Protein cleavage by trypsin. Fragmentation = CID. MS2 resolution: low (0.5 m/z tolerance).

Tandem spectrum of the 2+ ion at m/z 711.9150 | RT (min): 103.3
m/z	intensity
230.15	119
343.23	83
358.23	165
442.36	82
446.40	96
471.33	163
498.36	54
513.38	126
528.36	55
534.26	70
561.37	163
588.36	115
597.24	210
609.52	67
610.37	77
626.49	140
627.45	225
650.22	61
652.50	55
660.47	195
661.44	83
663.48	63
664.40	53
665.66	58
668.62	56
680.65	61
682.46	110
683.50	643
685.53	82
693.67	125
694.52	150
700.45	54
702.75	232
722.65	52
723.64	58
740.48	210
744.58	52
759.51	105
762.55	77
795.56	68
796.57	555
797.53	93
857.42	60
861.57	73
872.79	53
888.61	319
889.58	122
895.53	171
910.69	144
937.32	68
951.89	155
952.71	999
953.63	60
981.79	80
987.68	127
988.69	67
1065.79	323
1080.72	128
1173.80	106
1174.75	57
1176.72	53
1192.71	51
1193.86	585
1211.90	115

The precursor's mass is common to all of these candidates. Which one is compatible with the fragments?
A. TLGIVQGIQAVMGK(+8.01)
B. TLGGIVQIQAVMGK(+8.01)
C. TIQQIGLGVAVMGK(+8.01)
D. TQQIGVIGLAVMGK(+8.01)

D

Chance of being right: 0.99
Peak assignments: b2 at 230.15 | y3 at 343.23 | b3 at 358.23 | y4 at 442.36 | b4 at 471.33 | y5 at 513.38 | b5 at 528.36 | b6-NH3 at 610.37 | y6 at 626.49 | b6 at 627.45 | y7 at 683.50 | b7-H2O at 722.65 | b7 at 740.48 | y8 at 796.57 | y9 at 895.53 | b9 at 910.69 | y10 at 952.71 | b10 at 981.79 | y11 at 1065.79 | b11 at 1080.72 | y12-NH3 at 1176.72 | y12 at 1193.86 | b12 at 1211.90